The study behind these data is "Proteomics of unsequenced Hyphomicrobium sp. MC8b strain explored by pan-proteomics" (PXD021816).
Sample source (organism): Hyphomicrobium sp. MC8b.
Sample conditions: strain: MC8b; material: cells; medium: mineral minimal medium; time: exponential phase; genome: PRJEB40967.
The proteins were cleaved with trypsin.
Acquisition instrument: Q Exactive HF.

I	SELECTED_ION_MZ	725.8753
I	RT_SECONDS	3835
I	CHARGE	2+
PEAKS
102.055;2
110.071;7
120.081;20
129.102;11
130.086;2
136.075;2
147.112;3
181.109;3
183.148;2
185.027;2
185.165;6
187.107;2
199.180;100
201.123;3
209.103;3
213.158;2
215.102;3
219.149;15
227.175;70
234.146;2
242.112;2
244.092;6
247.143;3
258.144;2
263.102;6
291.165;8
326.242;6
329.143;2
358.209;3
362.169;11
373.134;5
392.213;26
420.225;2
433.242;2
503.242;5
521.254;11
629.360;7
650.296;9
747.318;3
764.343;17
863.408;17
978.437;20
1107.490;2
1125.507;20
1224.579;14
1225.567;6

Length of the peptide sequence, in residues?
Peptide length = 13 residues.

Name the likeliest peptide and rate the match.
{"LIVFDVNEETGSK": "99%"}

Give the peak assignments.
147.11 -> y1+, 234.15 -> y2+, 291.17 -> y3+, 392.21 -> y4+, 521.25 -> y5+, 650.30 -> y6+, 764.34 -> y7+, 863.41 -> y8+, 978.44 -> y9+, 1125.51 -> y10+, 1224.58 -> y11+, 227.18 -> b2+, 326.24 -> b3+, 129.10 -> y1-H2O+, 130.09 -> y1-NH3+, 503.24 -> y5-H2O+, 747.32 -> y7-NH3+, 1107.49 -> y10-H2O+, 199.18 -> a2+, 185.17 -> int. IV-CO, 187.11 -> int. DV-CO, 213.16 -> int. IV, 215.10 -> int. DV, 219.15 -> int. VF-CO, 244.09 -> int. NE, 247.14 -> int. VF, 263.10 -> int. FD, 329.14 -> int. DVN, 362.17 -> int. VFD, 373.13 -> int. NEE, 102.06 -> imm E, 120.08 -> imm F

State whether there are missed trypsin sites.
Count: 0.

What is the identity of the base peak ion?
Peak m/z 199.180 -> a2+: the first 2 residues (LI), charge 1+, minus CO.

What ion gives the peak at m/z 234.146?
The ion y2+ accounts for m/z 234.146: the last 2 residues (SK), charge 1+.